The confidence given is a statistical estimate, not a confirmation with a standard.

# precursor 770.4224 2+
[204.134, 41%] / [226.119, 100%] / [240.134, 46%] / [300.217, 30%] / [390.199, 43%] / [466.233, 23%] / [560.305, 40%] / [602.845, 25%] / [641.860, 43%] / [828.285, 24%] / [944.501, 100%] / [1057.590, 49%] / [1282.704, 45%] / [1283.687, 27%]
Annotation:
  204.13 y2
  226.12 PQ internal
  240.13 b2-H2O
  390.20 y4
  466.23 b4-NH3
  560.31 y6
  641.86 y13²⁺
  944.50 y10
  1057.59 y11
  1282.70 y13
Call: EKPQIGEVVAVGEGK
Confidence in the match: very likely, 90%
Chemical formula: C67H114N18O23; Calculated mass: 1538.8304 Da; Share of listed intensity explained: 83%; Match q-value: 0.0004; From protein: Co-chaperonin GroES (groES, B1XK80); Location: 41-55; Precursor neutral mass: 1538.830 Da

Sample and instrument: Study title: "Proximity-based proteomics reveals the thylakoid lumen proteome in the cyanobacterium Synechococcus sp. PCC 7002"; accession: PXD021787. Species listed for the study: Synechococcus sp. and Picosynechococcus sp. PCC 7002. Recorded for this sample: strain: PCC 7002; material: cells; medium: A+ medium, 37 °C, continuous light; treatment: biotin-phenol 2.5 mM 30 min then H2O2 10 mM 1 min (APEX2 labelling); extract: streptavidin enrichment of biotinylated proteins, on-bead trypsin digest. Proteins were subjected to digestion with trypsin. Analysis was carried out on Q Exactive HF-X. The software merged each recognised isotope cluster into one peak at charge 1.